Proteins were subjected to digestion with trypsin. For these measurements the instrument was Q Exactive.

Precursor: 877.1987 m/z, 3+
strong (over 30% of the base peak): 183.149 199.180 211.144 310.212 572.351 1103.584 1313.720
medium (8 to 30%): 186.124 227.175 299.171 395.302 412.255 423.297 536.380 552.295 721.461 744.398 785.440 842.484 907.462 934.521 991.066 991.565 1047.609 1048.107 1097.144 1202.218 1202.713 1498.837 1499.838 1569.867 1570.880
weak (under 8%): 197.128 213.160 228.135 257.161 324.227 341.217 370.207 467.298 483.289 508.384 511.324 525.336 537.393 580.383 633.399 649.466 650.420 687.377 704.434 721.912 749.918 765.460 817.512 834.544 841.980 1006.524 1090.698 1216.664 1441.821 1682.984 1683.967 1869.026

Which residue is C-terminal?
Arginine (R)

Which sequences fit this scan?
LIPLVILNALAGKPLPVYGDGLQVR
Conf.: near certain, 99%

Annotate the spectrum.
y5 572.351, y6 687.377, y7 744.398, y8 907.462, y9 1006.524, y10 1103.584, y10^2+ 552.295, y11 1216.664, y12 1313.720, y13 1441.821, y14 1498.837, y14^2+ 749.918, y15 1569.867, y15^2+ 785.440, y16^2+ 841.980, y18^2+ 934.521, y19^2+ 991.066, y20^2+ 1047.609, y21^2+ 1097.144, y23^2+ 1202.218, b2 227.175, b3 324.227, b5 536.380, b6 649.466, y2-NH3 257.161, b13-NH3^2+ 650.420, a2 199.180, a5 508.384, IP-CO internal 183.149, GK internal 186.124, PV internal 197.128, IP internal 211.144, LV internal 213.160, LN internal 228.135, LNA internal 299.171, PLV internal 310.212, ILN internal 341.217, NALA internal 370.207, ILNA internal 412.255, IPLV internal 423.297, y16^2+ M+1 842.484, y19^2+ M+1 991.565, y20^2+ M+1 1048.107, y23^2+ M+1 1202.713, y14 M+1 1499.838, y15 M+1 1570.880

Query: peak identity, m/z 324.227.
Assignment for m/z 324.227: b3, i.e. the first 3 residues (LIP), charge 1+.

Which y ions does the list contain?
y5, y6, y7, y8, y9, y10, y11, y12, y13, y14, y15, y16, y18, y19, y20, y21 and y23.